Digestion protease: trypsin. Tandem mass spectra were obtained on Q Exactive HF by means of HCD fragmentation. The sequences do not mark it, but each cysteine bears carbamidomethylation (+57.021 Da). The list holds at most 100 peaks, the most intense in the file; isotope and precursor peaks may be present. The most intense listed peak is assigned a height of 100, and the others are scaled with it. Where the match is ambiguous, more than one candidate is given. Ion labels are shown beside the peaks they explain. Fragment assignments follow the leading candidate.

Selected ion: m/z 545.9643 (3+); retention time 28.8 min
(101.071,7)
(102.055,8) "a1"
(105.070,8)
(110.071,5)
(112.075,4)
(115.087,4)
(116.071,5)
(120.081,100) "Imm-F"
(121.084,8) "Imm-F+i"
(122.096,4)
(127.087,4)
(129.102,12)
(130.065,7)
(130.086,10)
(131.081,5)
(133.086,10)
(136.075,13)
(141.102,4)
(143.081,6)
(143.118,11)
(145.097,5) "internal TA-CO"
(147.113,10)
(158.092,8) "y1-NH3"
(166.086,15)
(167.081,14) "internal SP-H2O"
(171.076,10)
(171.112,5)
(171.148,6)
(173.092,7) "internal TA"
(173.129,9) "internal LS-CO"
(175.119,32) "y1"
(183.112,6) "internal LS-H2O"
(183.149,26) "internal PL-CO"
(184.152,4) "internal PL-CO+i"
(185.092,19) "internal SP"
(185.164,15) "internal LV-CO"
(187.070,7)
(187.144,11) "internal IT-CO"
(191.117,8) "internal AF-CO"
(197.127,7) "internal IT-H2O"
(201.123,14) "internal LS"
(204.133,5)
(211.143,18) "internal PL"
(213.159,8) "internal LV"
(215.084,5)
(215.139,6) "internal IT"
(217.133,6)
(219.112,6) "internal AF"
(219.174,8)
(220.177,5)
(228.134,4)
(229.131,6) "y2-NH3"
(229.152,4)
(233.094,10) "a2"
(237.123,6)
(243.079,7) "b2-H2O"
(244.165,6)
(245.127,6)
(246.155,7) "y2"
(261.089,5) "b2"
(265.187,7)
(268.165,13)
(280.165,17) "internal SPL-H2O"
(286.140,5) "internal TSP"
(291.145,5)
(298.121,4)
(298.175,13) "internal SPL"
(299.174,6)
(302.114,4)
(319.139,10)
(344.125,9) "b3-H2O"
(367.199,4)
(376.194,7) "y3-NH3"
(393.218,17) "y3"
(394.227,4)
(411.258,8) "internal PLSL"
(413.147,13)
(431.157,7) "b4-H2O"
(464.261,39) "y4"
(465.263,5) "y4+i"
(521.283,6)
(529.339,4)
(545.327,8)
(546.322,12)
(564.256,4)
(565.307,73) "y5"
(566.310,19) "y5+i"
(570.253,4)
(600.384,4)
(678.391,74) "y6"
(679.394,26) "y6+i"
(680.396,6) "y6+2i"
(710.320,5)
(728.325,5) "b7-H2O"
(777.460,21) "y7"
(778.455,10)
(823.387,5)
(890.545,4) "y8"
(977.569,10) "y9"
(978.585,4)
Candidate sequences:
#1 EMTSPLSLVITAFAR [99%]
Theoretical neutral mass: 1634.8702 Da | Precursor error: +0.5 ppm | Share of listed intensity explained: 67% | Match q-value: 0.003 | Neutral mass: 1634.871 Da | Residues whose order the peaks leave open: E1-M2, T3-L6